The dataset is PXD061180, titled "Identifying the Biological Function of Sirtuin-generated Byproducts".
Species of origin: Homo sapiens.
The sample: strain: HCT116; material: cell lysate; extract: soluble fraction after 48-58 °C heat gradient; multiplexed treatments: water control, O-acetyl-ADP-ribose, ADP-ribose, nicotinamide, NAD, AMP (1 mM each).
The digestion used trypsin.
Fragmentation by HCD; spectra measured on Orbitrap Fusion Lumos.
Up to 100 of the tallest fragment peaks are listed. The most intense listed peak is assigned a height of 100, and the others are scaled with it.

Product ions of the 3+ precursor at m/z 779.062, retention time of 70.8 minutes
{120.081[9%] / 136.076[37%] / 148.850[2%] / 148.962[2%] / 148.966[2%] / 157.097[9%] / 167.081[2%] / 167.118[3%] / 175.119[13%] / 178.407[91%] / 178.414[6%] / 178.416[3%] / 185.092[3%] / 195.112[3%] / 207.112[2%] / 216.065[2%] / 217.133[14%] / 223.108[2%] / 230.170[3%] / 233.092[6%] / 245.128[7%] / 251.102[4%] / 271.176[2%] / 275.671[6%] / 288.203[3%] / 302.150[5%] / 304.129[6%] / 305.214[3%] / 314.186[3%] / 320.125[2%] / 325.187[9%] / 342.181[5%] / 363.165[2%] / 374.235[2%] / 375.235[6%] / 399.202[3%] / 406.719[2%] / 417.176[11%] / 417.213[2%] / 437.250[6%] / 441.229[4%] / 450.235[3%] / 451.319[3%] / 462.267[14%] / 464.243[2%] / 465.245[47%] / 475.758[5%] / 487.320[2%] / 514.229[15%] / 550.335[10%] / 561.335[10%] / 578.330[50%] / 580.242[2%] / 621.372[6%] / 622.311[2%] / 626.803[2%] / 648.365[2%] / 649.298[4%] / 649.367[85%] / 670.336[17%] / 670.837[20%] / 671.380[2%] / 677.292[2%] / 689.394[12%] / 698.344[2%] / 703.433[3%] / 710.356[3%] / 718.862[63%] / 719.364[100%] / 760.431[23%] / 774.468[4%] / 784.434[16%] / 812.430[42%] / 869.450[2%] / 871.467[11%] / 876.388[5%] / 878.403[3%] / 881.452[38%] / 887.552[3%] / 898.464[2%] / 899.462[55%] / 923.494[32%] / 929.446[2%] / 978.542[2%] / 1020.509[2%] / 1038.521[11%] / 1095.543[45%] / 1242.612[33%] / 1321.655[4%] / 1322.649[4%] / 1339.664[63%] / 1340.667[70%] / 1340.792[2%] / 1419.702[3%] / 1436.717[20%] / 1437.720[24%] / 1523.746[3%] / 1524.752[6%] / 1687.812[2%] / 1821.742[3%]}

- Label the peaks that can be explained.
  y13 2+ isotope (719.36), b3 (649.37), y12 isotope (1340.67), y13 2+ (718.86), y12 (1339.66), b5 (899.46), b2 (578.33), b1 (465.25), y10 (1095.54), b4 (812.43), b5-H2O (881.45), imm. Y (136.08), y11 (1242.61), y8 (923.49), y13 isotope (1437.72), y7 (760.43), y13 (1436.72), y12 2+ isotope (670.84), y12 2+ (670.34), a4 (784.43), int PPFGD (514.23), int PF-CO (217.13), y4 (462.27), y1 (175.12), y6 (689.39), y9 (1038.52), int PFGD (417.18), a5 (871.47), a2 (550.34), y5 (561.34), imm. F (120.08), int SP-CO (157.10), int PF (245.13), a3 (621.37), int YS-H2O (233.09), y14 isotope (1524.75), y3 (375.24), a1 (437.25), int PPF (342.18), int PFG (302.15), y12-NH3 (1322.65), y12-H2O (1321.66), int YS (251.10), y14 (1523.75), int PPFG (399.20), y2 (288.20), int PP (195.11), int SP (185.09), intact tag (305.21), y13-NH3 (1419.70), int PP-CO (167.12), int FGD (320.13), int YAQ (363.17), int PPFGDY (677.29), y2-NH3 (271.18), int YS-CO (223.11), int SP-H2O (167.08), y9-H2O (1020.51), int PFGDY (580.24), y6-H2O (671.38)

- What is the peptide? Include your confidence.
  [TMTpro]-C[Carbamidomethyl]IAYSPPFGDYAQVSSLR, 0.99

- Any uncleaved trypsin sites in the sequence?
  No site was missed.